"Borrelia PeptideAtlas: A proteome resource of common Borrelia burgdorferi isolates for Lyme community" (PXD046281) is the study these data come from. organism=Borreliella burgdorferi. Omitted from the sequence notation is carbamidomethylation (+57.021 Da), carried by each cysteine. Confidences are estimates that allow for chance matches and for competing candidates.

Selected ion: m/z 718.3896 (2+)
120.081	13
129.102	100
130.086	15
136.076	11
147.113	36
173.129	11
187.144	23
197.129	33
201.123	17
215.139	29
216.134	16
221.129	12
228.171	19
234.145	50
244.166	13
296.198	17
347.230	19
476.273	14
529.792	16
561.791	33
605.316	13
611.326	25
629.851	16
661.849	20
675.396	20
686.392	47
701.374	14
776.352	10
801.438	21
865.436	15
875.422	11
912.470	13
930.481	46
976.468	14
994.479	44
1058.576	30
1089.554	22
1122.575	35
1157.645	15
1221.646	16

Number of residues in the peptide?
Its length is 12 residues.

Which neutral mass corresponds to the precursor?
1434.765 Da, obtained as 2 × (m/z − 1.00728).

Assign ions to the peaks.
129.102: y1-H2O, 234.145: y2, 686.392: prec-CH4SO++, 930.481: y8-CH4SO, 994.479: y8, 147.113: y1, 1122.575: y9, 561.791: y9++, 197.129: b2-H2O, 1058.576: y9-CH4SO, 215.139: b2, 611.326: y10++, 187.144: a2, 1089.554: b9, 801.438: y7-CH4SO, 661.849: y11++, 347.230: y3, 228.171: int(VK), 201.123: int(TV), 296.198: b3-H2O, 216.134: y2-H2O, 529.792: y9-CH4SO++, 1221.646: y10, 629.851: y11-CH4SO++, 130.086: y1-NH3, 865.436: y7, 1157.645: y10-CH4SO, 476.273: y4, 976.468: y8-H2O, 605.316: y5, 173.129: int(TV-CO)

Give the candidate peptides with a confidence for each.
ITVKEM(ox)LEEISK
Estimated confidence: high

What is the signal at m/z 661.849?
m/z 661.849 is y11++: the last 11 residues (TVKEMLEEISK), charge 2+.